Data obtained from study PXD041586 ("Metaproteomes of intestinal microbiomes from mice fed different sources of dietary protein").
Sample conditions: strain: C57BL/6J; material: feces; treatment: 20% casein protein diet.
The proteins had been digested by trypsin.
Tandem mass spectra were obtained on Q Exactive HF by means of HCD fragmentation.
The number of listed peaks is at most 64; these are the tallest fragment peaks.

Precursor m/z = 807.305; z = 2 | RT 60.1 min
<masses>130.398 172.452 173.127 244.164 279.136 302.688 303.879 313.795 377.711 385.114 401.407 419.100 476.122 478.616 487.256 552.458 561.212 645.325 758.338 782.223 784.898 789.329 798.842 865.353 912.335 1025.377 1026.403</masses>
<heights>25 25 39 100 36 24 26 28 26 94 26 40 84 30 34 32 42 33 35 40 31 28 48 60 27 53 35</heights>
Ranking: {"(pyro)-QM(ox)C(cam)GLC(cam)GDYNGDPK": "high"}
Calculated mass: 1612.5956 Da; Explained intensity: 26%; Cleavages seen: 4 of 13; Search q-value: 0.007; Protein match: Mucin-2 (Fcgbp, E9Q9C6); Protein positions: 969-982; Observed mass: 1612.595 Da
What each peak is: y2 = 244.164, b3 = 419.100, b4 = 476.122, y8 = 865.353